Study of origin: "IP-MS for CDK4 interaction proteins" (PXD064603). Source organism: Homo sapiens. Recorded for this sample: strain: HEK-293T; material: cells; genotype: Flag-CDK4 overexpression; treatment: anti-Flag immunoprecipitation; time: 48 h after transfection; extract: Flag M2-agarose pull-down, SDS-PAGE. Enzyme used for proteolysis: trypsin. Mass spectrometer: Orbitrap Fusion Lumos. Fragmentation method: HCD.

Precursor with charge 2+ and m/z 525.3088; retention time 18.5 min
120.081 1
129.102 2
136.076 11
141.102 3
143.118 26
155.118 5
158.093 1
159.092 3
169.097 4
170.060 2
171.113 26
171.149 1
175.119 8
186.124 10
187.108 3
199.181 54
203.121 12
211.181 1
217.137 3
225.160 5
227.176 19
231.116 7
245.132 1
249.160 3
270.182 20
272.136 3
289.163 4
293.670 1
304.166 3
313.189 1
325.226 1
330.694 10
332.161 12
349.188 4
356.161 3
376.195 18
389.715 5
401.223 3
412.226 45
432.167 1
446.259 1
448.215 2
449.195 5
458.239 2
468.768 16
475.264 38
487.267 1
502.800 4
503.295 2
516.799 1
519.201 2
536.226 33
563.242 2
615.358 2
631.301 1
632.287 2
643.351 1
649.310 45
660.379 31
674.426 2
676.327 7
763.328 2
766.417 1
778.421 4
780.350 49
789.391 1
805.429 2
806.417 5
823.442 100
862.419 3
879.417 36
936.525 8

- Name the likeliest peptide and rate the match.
  LIYK(+57.02)VSNR
Probability correct: 90%

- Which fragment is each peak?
  y(1)+ +R (175.119) | y(2)+ +N (289.163) | y(3)+ +S (376.195) | y(4)+ +V (475.264) | y(5)+ +K(+57.02) (660.379) | y(5)++ (330.694) | y(6)+ +Y (823.442) | y(6)++ (412.226) | y(7)+ +I (936.525) | y(7)++ (468.768) | b(2)+ +LI (227.176) | b(5)+ +YK(+57.02)V (674.426) | y(1)-NH3+ (158.093) | y(2)-NH3+ (272.136) | y(4)-NH3+ (458.239) | y(5)-NH3+ (643.351) | y(6)-H2O+ (805.429) | y(6)-NH3+ (806.417) | a(2)+ (199.181) | precursor-NH3++ (516.799) | int. VS-H2O (169.097) | int. VS (187.108) | int. YK(+57.02) (349.188) | imm. Y (136.076)

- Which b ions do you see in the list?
  b2 and b5.

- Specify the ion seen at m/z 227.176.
  m/z 227.176: b(2)+, the first 2 residues (LI), charge 1+.

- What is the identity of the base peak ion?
  The identity of the m/z 823.442 peak is y(6)+: the last 6 residues (YKVSNR), charge 1+.